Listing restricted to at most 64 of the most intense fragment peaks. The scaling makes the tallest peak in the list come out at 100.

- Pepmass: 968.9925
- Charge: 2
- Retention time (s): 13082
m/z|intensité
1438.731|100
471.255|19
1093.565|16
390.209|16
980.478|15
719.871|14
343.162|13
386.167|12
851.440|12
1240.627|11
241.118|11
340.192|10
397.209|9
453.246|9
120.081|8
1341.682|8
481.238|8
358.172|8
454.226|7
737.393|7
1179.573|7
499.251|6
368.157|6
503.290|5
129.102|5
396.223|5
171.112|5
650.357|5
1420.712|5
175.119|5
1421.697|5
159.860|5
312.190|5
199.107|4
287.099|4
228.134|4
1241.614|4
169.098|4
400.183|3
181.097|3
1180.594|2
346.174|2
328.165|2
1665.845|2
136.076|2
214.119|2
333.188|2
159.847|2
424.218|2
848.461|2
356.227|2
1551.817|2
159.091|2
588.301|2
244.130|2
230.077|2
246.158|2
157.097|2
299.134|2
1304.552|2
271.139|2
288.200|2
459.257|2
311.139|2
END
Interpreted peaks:
ion	m/z
imm(F)	120.081
internal GV-28	129.102
internal GV	157.097
internal GL	171.112
y1	175.119
internal PT-18	181.097
internal PT	199.107
internal GVG	214.119
internal GGL	228.134
a3	244.130
y2	246.158
internal GVGG	271.139
b4-18	311.139
internal LPT	312.190
internal PTF-18	328.165
y3	333.188
internal PTF	346.174
a5	358.172
b5-18	368.157
b5	386.167
y4	390.209
internal LPTF	459.257
a6	471.255
b6-18	481.238
b6	499.251
y5	503.290
internal PTFLE	588.301
y6	650.357
y13^2	719.871
y7	737.393
y8	851.440
y9	980.478
y10	1093.565
y11	1240.627
y12	1341.682
y13-18	1420.712
y13-17	1421.697
y13	1438.731
y14	1551.817
y16	1665.845
Top hit: DGVGGLPTFLENSFIGSAR - 99%
Calculated mass: 1935.9690 Da
Precursor error: +0.7 ppm
Intensity explained: 75%
Bond coverage: 15 of 18
Taxon: Homo sapiens
Neutral mass: 1935.970 Da
Residues the ladder does not order: D1-V3

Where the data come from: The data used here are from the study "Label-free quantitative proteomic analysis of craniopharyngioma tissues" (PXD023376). The sample is from Homo sapiens. Frozen tumor tissue digested with trypsin; label-free nanoLC-MS/MS on Ultimate 3000 RSLC with EASY-Spray C18 50 cm column coupled to Q Exactive Plus, data-dependent top-15 HCD acquisition. Conditions of this sample: material: tumor tissue; clinical group: adamantinomatous craniopharyngioma. The peptides result from digestion with trypsin. Instrument: Q Exactive Plus (fragmentation by HCD).